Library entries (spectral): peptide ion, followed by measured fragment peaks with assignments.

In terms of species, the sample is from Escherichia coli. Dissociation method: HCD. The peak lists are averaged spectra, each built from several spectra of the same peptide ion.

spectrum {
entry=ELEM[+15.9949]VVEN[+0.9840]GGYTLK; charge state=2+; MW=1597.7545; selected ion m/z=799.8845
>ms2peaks
MZ=120.081 intensity=434
MZ=129.103 intensity=804 assignment=y1-H2O
MZ=130.087 intensity=356 assignment=y1-NH3
MZ=131.082 intensity=378
MZ=136.076 intensity=397 assignment=imm. Y
MZ=147.113 intensity=667 assignment=y1
MZ=159.077 intensity=703
MZ=175.119 intensity=370
MZ=196.061 intensity=147
MZ=197.128 intensity=407
MZ=199.071 intensity=168
MZ=207.113 intensity=174
MZ=213.087 intensity=335
MZ=215.140 intensity=999 assignment=a2
MZ=216.098 intensity=161
MZ=219.117 intensity=301 assignment=int M[+15.9949]V-CO
MZ=225.124 intensity=348 assignment=b2-H2O
MZ=226.119 intensity=194
MZ=227.139 intensity=165
MZ=234.145 intensity=336
MZ=243.134 intensity=758 assignment=b2
MZ=244.133 intensity=364
MZ=247.111 intensity=290 assignment=int M[+15.9949]V
MZ=259.075 intensity=467 assignment=int EM[+15.9949]-H2O
MZ=260.197 intensity=191 assignment=y2
MZ=261.156 intensity=589
MZ=272.161 intensity=546
MZ=277.086 intensity=928 assignment=int EM[+15.9949]
MZ=287.135 intensity=143
MZ=326.172 intensity=383
MZ=354.166 intensity=586 assignment=b3-H2O
MZ=358.145 intensity=267 assignment=int EM[+15.9949]V-H2O
MZ=361.245 intensity=317 assignment=y3
MZ=372.176 intensity=285 assignment=b3
MZ=374.239 intensity=222
MZ=376.156 intensity=263 assignment=int EM[+15.9949]V
MZ=445.276 intensity=168
MZ=446.285 intensity=157
MZ=476.175 intensity=245
MZ=494.190 intensity=161
MZ=501.203 intensity=857 assignment=b4-H2O
MZ=508.278 intensity=169
MZ=519.214 intensity=157 assignment=b4
MZ=524.309 intensity=158 assignment=y4
MZ=547.328 intensity=180
MZ=572.279 intensity=243
MZ=581.327 intensity=173 assignment=y5
MZ=638.352 intensity=751 assignment=y6
MZ=661.372 intensity=160
MZ=662.374 intensity=177
MZ=732.412 intensity=191
MZ=753.379 intensity=898 assignment=y7
MZ=833.456 intensity=334
MZ=834.459 intensity=352
MZ=864.410 intensity=300 assignment=y8-H2O
MZ=882.423 intensity=961 assignment=y8
MZ=945.487 intensity=183
MZ=962.507 intensity=166
MZ=963.492 intensity=195
MZ=981.493 intensity=900 assignment=y9
MZ=1080.554 intensity=340 assignment=y10
MZ=1110.581 intensity=219
MZ=1196.617 intensity=241
MZ=1197.626 intensity=312
}
ID confidence: 99%

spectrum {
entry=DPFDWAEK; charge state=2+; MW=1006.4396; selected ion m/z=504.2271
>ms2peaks
MZ=70.066 intensity=999 assignment=imm. P
MZ=72.081 intensity=372
MZ=74.061 intensity=111
MZ=84.045 intensity=95 assignment=imm. E-H2O
MZ=84.081 intensity=279 assignment=imm. K-NH3
MZ=86.097 intensity=689
MZ=87.045 intensity=57
MZ=88.040 intensity=142 assignment=a1
MZ=89.060 intensity=292
MZ=99.081 intensity=101
MZ=101.071 intensity=44
MZ=102.055 intensity=96 assignment=imm. E
MZ=104.053 intensity=104
MZ=110.072 intensity=294
MZ=120.081 intensity=661 assignment=imm. F
MZ=125.071 intensity=75
MZ=129.102 intensity=351 assignment=y1-H2O
MZ=130.065 intensity=70
MZ=130.086 intensity=232 assignment=y1-NH3
MZ=133.086 intensity=330
MZ=136.062 intensity=189
MZ=136.076 intensity=119
MZ=143.107 intensity=125
MZ=143.118 intensity=41
MZ=147.113 intensity=346 assignment=y1
MZ=159.092 intensity=298 assignment=imm. W
MZ=167.055 intensity=75
MZ=167.081 intensity=110
MZ=169.133 intensity=39
MZ=171.076 intensity=56
MZ=171.113 intensity=50
MZ=175.119 intensity=106
MZ=177.112 intensity=112
MZ=185.092 intensity=685 assignment=a2
MZ=187.133 intensity=106
MZ=187.144 intensity=61
MZ=196.060 intensity=67
MZ=201.123 intensity=103
MZ=205.098 intensity=79
MZ=213.087 intensity=217 assignment=b2
MZ=217.134 intensity=151 assignment=int PF-CO
MZ=227.118 intensity=47
MZ=240.134 intensity=61
MZ=245.129 intensity=43 assignment=int PF
MZ=255.113 intensity=171
MZ=258.145 intensity=175 assignment=y2-H2O
MZ=274.118 intensity=39 assignment=int DW-CO
MZ=276.155 intensity=179 assignment=y2
MZ=299.062 intensity=95
MZ=300.062 intensity=103
MZ=302.113 intensity=88 assignment=int DW
MZ=325.118 intensity=37
MZ=347.192 intensity=234 assignment=y3
MZ=360.155 intensity=125 assignment=b3
MZ=373.150 intensity=86 assignment=int DWA
MZ=387.166 intensity=38 assignment=int WAE
MZ=416.037 intensity=58
MZ=446.714 intensity=171 assignment=y7^2
MZ=449.182 intensity=74 assignment=int FDW
MZ=475.182 intensity=43 assignment=b4
MZ=520.219 intensity=51 assignment=int FDWA
MZ=533.272 intensity=307 assignment=y4
MZ=648.298 intensity=390 assignment=y5
MZ=795.367 intensity=353 assignment=y6
}
ID confidence: 99%

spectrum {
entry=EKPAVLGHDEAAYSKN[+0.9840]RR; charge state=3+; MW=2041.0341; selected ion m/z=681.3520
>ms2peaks
MZ=141.102 intensity=61
MZ=166.113 intensity=77 assignment=y2^2
MZ=169.097 intensity=178 assignment=b3-H2O^2
MZ=175.119 intensity=183 assignment=y1
MZ=222.123 intensity=108
MZ=223.627 intensity=210 assignment=y3^2
MZ=240.134 intensity=490 assignment=b2-H2O
MZ=254.149 intensity=20 assignment=b5-H2O^2
MZ=258.145 intensity=39 assignment=b2
MZ=268.165 intensity=173 assignment=int PAV
MZ=313.210 intensity=27 assignment=y2-H2O
MZ=331.220 intensity=208 assignment=y2
MZ=353.255 intensity=27
MZ=381.250 intensity=42 assignment=int PAVL
MZ=400.231 intensity=24 assignment=int KN[+0.9840]R
MZ=428.236 intensity=153 assignment=y3-H2O
MZ=429.233 intensity=29 assignment=y3-H2O+i
MZ=446.247 intensity=170 assignment=y3
MZ=501.278 intensity=23
MZ=507.294 intensity=26 assignment=b5-H2O
MZ=539.609 intensity=50
MZ=548.280 intensity=42 assignment=y9^2
MZ=563.289 intensity=38 assignment=y15^3
MZ=575.331 intensity=23 assignment=int PAVLGH
MZ=589.636 intensity=80
MZ=595.639 intensity=514 assignment=y16^3
MZ=600.347 intensity=32
MZ=605.794 intensity=29 assignment=y10^2
MZ=619.320 intensity=39
MZ=619.820 intensity=40
MZ=628.326 intensity=69
MZ=632.331 intensity=22
MZ=638.336 intensity=32 assignment=y17^3
MZ=665.317 intensity=20 assignment=y11-H2O^2
MZ=669.345 intensity=21
MZ=674.323 intensity=70 assignment=y11^2
MZ=675.347 intensity=113 assignment=precursor-H2O^3
MZ=690.356 intensity=61
MZ=693.828 intensity=66 assignment=y12-H2O^2
MZ=702.834 intensity=311 assignment=y12^2
MZ=750.370 intensity=73 assignment=y13-H2O^2
MZ=759.376 intensity=325 assignment=y13^2
MZ=799.904 intensity=38 assignment=y14-H2O^2
MZ=805.900 intensity=20
MZ=806.411 intensity=24
MZ=808.910 intensity=171 assignment=y14^2
MZ=814.906 intensity=21
MZ=819.398 intensity=24
MZ=835.424 intensity=37 assignment=y15-H2O^2
MZ=844.428 intensity=149 assignment=y15^2
MZ=874.944 intensity=20
MZ=875.440 intensity=38
MZ=883.950 intensity=302 assignment=y16-H2O^2
MZ=892.955 intensity=999 assignment=y16^2
MZ=959.422 intensity=20
MZ=961.472 intensity=33
MZ=1072.505 intensity=20
MZ=1077.542 intensity=34 assignment=y9-H2O
MZ=1095.553 intensity=25 assignment=y9
MZ=1124.536 intensity=27
MZ=1211.571 intensity=20
MZ=1340.666 intensity=58
MZ=1454.690 intensity=68
MZ=1610.790 intensity=24
}
ID confidence: 99%